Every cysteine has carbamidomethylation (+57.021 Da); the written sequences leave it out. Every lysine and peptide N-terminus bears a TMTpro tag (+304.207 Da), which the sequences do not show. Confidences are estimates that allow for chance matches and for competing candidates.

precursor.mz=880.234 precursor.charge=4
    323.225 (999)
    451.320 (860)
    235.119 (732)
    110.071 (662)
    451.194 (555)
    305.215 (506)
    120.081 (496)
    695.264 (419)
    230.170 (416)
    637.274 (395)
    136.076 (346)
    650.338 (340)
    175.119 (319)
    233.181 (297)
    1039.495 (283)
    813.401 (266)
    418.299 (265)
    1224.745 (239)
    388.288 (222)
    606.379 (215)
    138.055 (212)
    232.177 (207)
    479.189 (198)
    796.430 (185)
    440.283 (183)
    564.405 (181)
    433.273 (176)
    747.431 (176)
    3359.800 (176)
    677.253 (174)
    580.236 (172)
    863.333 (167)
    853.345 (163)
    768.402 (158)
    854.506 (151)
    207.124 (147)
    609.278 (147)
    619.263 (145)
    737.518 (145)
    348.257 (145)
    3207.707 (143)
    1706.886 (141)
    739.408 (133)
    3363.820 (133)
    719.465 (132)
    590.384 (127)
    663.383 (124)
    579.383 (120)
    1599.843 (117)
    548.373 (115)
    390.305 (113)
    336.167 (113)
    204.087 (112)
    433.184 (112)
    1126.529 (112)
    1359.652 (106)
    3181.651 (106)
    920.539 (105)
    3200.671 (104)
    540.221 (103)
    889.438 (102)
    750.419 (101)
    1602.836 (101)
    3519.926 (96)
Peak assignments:
451.320 y1
579.383 y2
854.506 y5
737.518 b1
120.081 immonium F
305.215 tag ion
Peptide matches: {"KFPNQEEFKDMIEDAGFQK": "uncertain"}
Neutral mass: 3516.907 Da

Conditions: The sample comes from Rattus norvegicus. Sample details: material: hippocampus; time: aged (70 weeks old at start); tmt mix: ethanol gavage and water gavage rats; fraction: 7. Protease for the digest: trypsin. The measurements were made on Q Exactive HF.